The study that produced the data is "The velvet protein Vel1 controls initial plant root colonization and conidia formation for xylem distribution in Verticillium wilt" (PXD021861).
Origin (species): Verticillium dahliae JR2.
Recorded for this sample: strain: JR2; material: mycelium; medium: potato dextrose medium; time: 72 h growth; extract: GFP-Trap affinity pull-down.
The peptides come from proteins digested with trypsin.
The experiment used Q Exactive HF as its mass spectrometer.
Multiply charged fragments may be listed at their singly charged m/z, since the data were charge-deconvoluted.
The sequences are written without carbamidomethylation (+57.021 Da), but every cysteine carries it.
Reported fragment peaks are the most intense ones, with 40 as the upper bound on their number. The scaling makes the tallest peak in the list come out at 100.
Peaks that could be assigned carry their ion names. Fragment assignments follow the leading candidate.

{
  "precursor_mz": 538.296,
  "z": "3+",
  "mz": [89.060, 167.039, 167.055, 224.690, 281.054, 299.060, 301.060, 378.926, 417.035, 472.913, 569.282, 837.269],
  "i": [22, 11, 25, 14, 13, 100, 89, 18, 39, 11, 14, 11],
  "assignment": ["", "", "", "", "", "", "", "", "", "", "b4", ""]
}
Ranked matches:
1. WREPNLTIHRYK (40%)